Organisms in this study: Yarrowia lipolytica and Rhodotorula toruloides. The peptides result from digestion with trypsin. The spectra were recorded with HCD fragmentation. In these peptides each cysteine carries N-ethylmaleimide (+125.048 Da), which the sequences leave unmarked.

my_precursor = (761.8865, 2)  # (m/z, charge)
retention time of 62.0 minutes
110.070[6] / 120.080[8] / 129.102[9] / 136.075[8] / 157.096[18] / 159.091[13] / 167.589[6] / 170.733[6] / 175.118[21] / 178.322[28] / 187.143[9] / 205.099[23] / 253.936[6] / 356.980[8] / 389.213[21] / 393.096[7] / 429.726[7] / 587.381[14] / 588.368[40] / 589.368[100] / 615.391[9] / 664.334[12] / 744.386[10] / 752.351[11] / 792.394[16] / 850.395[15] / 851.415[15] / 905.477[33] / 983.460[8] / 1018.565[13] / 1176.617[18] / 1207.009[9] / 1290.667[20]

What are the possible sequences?
TMNGTLLQQFGANK [99%]

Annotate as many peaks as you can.
y4 = 389.213; y6 = 664.334; y7 = 792.394; y8 = 905.477; y9 = 1018.565; y11 = 1176.617; y12 = 1290.667; y1-H2O = 129.102; a2 = 205.099; Imm-F = 120.080

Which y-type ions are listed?
y4, y6, y7, y8, y9, y11 and y12.

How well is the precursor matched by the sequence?
Referenced to the computed m/z of 761.8878, the error is -1.7 ppm.